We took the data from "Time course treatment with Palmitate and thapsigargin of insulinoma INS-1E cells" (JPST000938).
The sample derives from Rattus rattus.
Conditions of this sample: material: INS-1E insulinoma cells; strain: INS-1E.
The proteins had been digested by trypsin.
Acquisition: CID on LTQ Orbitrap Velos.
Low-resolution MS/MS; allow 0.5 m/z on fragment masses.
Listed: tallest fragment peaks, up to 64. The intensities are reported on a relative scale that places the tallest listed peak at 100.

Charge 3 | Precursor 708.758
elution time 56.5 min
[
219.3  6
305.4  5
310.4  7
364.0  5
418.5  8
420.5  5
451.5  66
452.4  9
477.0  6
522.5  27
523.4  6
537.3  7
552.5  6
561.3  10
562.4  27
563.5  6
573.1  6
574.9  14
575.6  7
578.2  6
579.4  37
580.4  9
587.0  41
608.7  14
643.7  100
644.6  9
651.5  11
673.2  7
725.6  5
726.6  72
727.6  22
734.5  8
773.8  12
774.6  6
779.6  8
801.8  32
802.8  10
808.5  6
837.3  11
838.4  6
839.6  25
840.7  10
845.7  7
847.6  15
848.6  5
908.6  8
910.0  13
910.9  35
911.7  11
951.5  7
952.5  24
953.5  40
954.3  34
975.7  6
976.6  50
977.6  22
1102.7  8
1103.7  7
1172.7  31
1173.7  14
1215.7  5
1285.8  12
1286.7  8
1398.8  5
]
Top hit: (+304.21)-SVGN(+0.98)AIEPVILFQK(+304.21)
Confidence: 90%
Molecular formula: C84[13C]14H162N22[15N]2O27 | Theoretical neutral mass: 2123.2452 Da | Bonds covered: 9 of 13 | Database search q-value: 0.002 | From protein: Microtubule-associated protein 1B (Map1b, P15205) | Protein positions: 401-414 | Order not shown by the fragments: S1-A5
Labelled peaks: 364.0 y3^2+, 420.5 y4^2+, 451.5 y1, 452.4 y1 M+1, 477.0 y5^2+, 537.3 b8^2+, 561.3 y2-H2O, 562.4 y2-NH3, 563.5 y2-NH3 M+1, 574.9 y7^2+, 579.4 y2, 580.4 y2 M+1, 587.0 b9^2+, 643.7 b10^2+, 726.6 y3, 727.6 y3 M+1, 734.5 b5, 773.8 b12^2+, 808.5 y12-H2O^2+, 837.3 b13^2+, 839.6 y4, 840.7 y4 M+1, 847.6 b6, 848.6 b6 M+1, 952.5 y5, 976.6 b7, 977.6 b7 M+1, 1172.7 b9, 1173.7 b9 M+1, 1285.8 b10, 1286.7 b10 M+1, 1398.8 b11